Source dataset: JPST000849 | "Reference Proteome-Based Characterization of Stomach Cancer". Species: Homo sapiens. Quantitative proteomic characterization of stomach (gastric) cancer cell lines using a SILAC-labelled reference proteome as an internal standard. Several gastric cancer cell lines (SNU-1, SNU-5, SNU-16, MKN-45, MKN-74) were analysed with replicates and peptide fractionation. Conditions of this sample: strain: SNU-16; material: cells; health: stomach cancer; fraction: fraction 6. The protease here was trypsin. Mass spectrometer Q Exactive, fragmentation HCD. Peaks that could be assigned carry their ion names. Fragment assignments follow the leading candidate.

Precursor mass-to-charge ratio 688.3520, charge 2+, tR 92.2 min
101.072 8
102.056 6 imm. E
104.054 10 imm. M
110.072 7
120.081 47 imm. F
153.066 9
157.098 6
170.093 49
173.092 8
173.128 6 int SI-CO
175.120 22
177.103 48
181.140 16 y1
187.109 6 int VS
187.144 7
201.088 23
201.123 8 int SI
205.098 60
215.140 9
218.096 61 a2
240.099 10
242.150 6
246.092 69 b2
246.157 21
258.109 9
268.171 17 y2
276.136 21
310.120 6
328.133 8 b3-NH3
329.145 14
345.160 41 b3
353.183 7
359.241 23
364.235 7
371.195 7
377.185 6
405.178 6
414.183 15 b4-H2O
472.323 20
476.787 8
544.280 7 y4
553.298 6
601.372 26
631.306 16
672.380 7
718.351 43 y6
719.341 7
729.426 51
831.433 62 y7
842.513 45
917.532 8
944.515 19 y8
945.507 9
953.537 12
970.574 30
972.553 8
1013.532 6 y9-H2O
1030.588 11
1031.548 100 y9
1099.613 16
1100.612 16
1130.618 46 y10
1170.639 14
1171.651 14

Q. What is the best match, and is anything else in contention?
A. NMVSILSSFESR[Label:13C(6)]
Confidence: secure, 99%

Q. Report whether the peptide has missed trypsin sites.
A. The peptide contains none.